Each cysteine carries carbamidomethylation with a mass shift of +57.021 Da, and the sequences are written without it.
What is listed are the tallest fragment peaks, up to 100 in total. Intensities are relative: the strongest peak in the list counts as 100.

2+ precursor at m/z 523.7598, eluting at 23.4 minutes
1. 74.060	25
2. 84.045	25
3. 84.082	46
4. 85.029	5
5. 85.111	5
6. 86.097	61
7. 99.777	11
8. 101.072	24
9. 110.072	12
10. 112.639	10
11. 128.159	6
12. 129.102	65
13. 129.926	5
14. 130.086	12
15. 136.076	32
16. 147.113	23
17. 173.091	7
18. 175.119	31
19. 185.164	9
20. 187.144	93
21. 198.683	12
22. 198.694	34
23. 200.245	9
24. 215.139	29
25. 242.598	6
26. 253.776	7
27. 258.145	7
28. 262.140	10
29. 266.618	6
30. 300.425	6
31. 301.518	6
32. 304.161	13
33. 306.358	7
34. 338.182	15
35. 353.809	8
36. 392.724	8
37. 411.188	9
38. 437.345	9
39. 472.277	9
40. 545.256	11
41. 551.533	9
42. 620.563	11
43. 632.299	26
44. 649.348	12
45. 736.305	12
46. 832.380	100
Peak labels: y1 +R at 175.119, y2 +E at 304.161, y5 +QAE at 632.299, y7 +AE at 832.380, b2 +TL at 215.139, a1 at 74.060, a2 at 187.144, imm(E-H2O) at 84.045, imm(L/I) at 86.097, imm(Q) at 101.072
Proposed peptides:
1. TLAEQAEER - high
Elemental formula: C42H71N13O18; Monoisotopic mass: 1045.5040 Da; Precursor error: +1.0 ppm; Intensity explained: 48%; Bond coverage: 4 of 8; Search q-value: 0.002; Source protein: Nucleoprotein TPR (A0A3Q0KR67); Measured neutral mass: 1045.505 Da; Residues the ladder does not order: T1-L2, A3-E4, Q5-E7

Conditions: The sample was prepared from Schistosoma mansoni. The study maps the proteins of the esophagus and gut of adult Schistosoma mansoni to find vaccine candidates targeted by protective immunity. Dissected esophageal fragments and male heads were compared by shotgun proteomics with the posterior third of the male body, used as a reference proteome for relative quantification. Conditions of this sample: material: esophageal fragment; time: adult, 45 days after mouse infection. Protein digestion was performed with trypsin.